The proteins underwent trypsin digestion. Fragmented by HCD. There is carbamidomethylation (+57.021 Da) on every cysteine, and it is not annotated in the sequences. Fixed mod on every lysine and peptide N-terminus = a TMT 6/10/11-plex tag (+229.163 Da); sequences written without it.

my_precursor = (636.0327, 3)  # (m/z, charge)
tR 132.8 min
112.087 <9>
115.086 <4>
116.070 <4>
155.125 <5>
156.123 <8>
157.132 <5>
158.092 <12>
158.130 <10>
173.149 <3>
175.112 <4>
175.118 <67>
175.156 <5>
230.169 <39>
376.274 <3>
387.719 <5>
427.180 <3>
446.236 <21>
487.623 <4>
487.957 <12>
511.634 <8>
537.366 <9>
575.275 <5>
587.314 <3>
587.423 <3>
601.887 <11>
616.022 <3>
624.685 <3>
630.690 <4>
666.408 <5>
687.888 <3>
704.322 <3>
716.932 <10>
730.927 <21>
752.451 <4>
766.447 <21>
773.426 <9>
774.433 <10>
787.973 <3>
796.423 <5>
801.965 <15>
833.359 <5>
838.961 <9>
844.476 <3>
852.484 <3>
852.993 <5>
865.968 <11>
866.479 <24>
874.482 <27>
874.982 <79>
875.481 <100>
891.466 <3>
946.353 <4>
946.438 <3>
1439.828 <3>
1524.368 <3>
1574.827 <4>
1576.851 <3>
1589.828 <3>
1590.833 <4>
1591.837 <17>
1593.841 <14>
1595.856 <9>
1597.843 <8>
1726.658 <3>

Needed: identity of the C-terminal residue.
Arginine, i.e. R.

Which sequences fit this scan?
KKEEEEAAER
Reliability: 0.99

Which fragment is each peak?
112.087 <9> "imm R-NH3"
115.086 <4> "?"
116.070 <4> "?"
155.125 <5> "?"
156.123 <8> "?"
157.132 <5> "?"
158.092 <12> "y1-NH3"
158.130 <10> "?"
173.149 <3> "?"
175.112 <4> "?"
175.118 <67> "y1"
175.156 <5> "?"
230.169 <39> "cleaved tag"
376.274 <3> "?"
387.719 <5> "?"
427.180 <3> "?"
446.236 <21> "y4"
487.623 <4> "?"
487.957 <12> "?"
511.634 <8> "?"
537.366 <9> "b3 2+"
575.275 <5> "y5"
587.314 <3> "?"
587.423 <3> "b1"
601.887 <11> "b4 2+"
616.022 <3> "?"
624.685 <3> "?"
630.690 <4> "?"
666.408 <5> "b5 2+"
687.888 <3> "?"
704.322 <3> "y6"
716.932 <10> "?"
730.927 <21> "b6 2+"
752.451 <4> "?"
766.447 <21> "b7 2+"
773.426 <9> "?"
774.433 <10> "?"
787.973 <3> "?"
796.423 <5> "?"
801.965 <15> "b8 2+"
833.359 <5> "y7"
838.961 <9> "?"
844.476 <3> "?"
852.484 <3> "?"
852.993 <5> "?"
865.968 <11> "?"
866.479 <24> "b9 2+"
874.482 <27> "?"
874.982 <79> "?"
875.481 <100> "?"
891.466 <3> "?"
946.353 <4> "?"
946.438 <3> "?"
1439.828 <3> "?"
1524.368 <3> "?"
1574.827 <4> "?"
1576.851 <3> "?"
1589.828 <3> "?"
1590.833 <4> "?"
1591.837 <17> "?"
1593.841 <14> "?"
1595.856 <9> "?"
1597.843 <8> "?"
1726.658 <3> "?"

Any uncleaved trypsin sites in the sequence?
Missed after K1 and K2; count 2.

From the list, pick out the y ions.
y1, y4, y5, y6 and y7.

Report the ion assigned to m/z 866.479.
At m/z 866.479 the ion is b9 2+, which denotes the first 9 residues (KKEEEEAAE), charge 2+.